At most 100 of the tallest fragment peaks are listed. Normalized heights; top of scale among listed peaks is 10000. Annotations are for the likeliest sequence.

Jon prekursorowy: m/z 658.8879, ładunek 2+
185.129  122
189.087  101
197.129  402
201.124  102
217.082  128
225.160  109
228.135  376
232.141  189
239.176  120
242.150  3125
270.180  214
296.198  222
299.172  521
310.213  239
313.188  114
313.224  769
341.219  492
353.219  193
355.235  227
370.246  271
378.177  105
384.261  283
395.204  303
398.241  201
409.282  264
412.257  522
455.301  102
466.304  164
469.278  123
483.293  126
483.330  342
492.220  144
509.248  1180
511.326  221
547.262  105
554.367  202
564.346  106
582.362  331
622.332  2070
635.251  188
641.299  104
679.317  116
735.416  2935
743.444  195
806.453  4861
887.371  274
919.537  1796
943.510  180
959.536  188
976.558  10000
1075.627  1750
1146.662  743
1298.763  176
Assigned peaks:
232.14 → y2 +GR
395.20 → y3 +Y
509.25 → y4 +N
622.33 → y5 +I
735.42 → y6 +L
806.45 → y7 +A
919.54 → y8 +L
976.56 → y9 +G
1075.63 → y10 +V
1146.66 → y11 +A
242.15 → b3 +GLA
341.22 → b4 +V
398.24 → b5 +G
511.33 → b6 +L
582.36 → b7 +A
378.18 → y3-NH3
492.22 → y4-NH3
959.54 → y9-NH3
564.35 → b7-H2O
313.22 → a4
370.25 → a5
483.33 → a6
554.37 → a7
185.13 → internal-LA
228.14 → internal-IN
270.18 → internal-VGL
355.24 → internal-GLAL
412.26 → internal-ALIN
Proposed sequence: GLAVGLALINYGR - 99%
Modifications: none; Chemical formula: C60H101N17O16; Calculated mass: 1315.7612 Da; Share of listed intensity explained: 88%; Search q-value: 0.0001; Source protein: 26S proteasome regulatory subunit RPN2 (RPN2, P32565); Location: 516-528; Taxon: Saccharomyces cerevisiae

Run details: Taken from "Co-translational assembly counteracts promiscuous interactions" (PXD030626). The sample under study is from Saccharomyces cerevisiae. Experimental condition: material: affinity pull-down eluate. Digested with trypsin. Run on Orbitrap Fusion Lumos. Charge deconvolution was applied to those fragments whose charge was readable.